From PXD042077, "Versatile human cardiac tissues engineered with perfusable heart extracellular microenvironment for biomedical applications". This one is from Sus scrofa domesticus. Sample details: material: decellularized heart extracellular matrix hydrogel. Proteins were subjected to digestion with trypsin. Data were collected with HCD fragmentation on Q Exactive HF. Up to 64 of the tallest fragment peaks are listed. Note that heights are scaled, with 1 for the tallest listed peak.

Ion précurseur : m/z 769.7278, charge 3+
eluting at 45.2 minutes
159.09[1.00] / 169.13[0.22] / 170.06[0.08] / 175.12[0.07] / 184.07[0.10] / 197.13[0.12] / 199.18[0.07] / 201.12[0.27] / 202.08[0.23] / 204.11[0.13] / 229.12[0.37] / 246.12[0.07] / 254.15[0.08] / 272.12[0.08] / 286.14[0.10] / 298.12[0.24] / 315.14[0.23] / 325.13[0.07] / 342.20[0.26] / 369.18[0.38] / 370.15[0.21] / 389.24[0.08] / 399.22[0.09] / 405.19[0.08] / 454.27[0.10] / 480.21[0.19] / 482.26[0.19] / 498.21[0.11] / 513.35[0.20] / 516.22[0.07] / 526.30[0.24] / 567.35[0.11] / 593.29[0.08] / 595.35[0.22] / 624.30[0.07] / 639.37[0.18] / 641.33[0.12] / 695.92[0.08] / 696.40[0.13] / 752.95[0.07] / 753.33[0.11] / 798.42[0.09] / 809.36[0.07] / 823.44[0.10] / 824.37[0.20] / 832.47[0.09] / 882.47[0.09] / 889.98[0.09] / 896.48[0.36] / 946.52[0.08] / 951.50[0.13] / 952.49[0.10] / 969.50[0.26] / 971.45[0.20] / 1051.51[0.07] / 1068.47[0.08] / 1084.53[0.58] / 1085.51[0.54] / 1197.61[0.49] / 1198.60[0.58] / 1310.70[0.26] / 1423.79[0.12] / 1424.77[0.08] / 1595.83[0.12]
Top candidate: (cam)-GSWQPVGDLLIDSLQDHLEK (55%)
Fragment ions:
159.09[1.00] <immonium W> / 169.13[0.22] <internal-PV-CO> / 170.06[0.08] <unknown> / 175.12[0.07] <unknown> / 184.07[0.10] <b2-H2O> / 197.13[0.12] <internal-PV> / 199.18[0.07] <unknown> / 201.12[0.27] <internal-SL> / 202.08[0.23] <b2> / 204.11[0.13] <unknown> / 229.12[0.37] <internal-DL> / 246.12[0.07] <unknown> / 254.15[0.08] <internal-PVG> / 272.12[0.08] <internal-VGD> / 286.14[0.10] <internal-GDL> / 298.12[0.24] <unknown> / 315.14[0.23] <internal-WQ> / 325.13[0.07] <unknown> / 342.20[0.26] <internal-DLL> / 369.18[0.38] <internal-PVGD> / 370.15[0.21] <b3-H2O> / 389.24[0.08] <y3> / 399.22[0.09] <internal-GDLL> / 405.19[0.08] <unknown> / 454.27[0.10] <unknown> / 480.21[0.19] <unknown> / 482.26[0.19] <internal-PVGDL> / 498.21[0.11] <b4-H2O> / 513.35[0.20] <unknown> / 516.22[0.07] <b4> / 526.30[0.24] <y4> / 567.35[0.11] <unknown> / 593.29[0.08] <unknown> / 595.35[0.22] <internal-PVGDLL> / 624.30[0.07] <y5-NH3> / 639.37[0.18] <unknown> / 641.33[0.12] <y5> / 695.92[0.08] <unknown> / 696.40[0.13] <unknown> / 752.95[0.07] <unknown> / 753.33[0.11] <unknown> / 798.42[0.09] <y14 2+> / 809.36[0.07] <unknown> / 823.44[0.10] <unknown> / 824.37[0.20] <unknown> / 832.47[0.09] <unknown> / 882.47[0.09] <y7> / 889.98[0.09] <unknown> / 896.48[0.36] <y16 2+> / 946.52[0.08] <unknown> / 951.50[0.13] <y8-H2O> / 952.49[0.10] <unknown> / 969.50[0.26] <y8> / 971.45[0.20] <unknown> / 1051.51[0.07] <unknown> / 1068.47[0.08] <unknown> / 1084.53[0.58] <y9> / 1085.51[0.54] <unknown> / 1197.61[0.49] <y10> / 1198.60[0.58] <unknown> / 1310.70[0.26] <y11> / 1423.79[0.12] <y12> / 1424.77[0.08] <unknown> / 1595.83[0.12] <y14>